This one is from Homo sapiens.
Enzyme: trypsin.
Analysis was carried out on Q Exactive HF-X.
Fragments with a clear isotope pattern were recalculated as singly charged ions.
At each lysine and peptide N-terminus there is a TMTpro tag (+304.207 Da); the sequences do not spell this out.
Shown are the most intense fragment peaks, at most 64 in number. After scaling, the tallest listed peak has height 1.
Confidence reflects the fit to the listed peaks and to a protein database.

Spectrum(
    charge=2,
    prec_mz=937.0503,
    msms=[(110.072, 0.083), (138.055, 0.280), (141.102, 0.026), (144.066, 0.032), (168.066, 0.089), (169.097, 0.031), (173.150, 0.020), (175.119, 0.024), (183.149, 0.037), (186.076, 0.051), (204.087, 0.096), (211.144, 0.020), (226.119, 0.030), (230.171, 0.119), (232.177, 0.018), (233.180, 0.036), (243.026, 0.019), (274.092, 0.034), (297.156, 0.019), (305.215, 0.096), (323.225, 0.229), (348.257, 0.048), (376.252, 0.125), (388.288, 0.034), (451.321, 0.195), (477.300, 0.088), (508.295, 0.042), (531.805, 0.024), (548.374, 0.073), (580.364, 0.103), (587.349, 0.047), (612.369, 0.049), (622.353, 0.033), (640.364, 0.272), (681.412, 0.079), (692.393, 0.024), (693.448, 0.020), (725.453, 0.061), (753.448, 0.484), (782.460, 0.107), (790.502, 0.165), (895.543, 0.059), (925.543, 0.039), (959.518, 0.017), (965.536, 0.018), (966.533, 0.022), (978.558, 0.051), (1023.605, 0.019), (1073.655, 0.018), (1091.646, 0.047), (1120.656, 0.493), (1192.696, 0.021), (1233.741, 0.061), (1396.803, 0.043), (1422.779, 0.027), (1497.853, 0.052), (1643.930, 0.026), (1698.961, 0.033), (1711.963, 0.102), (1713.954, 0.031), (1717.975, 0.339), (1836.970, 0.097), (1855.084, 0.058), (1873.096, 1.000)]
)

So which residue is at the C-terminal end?
Lysine, symbol K.

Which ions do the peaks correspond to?
internal LP-28 183.15
internal LP 211.14
internal PQ 226.12
tag ion 305.22
a1 348.26
b1 376.25
y1 451.32
b2 477.30
y2 580.36
a3 612.37
b3-18 622.35
b3 640.36
y3 681.41
a4 725.45
b4 753.45
y4 782.46
y5 895.54
b6 978.56
y6 1023.61
b7 1091.65
y7 1120.66
b8 1192.70
y8 1233.74
y9 1396.80
b10 1422.78
y10 1497.85
parent 1873.10

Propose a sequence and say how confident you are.
#1 ATYLPQLTTEK 0.99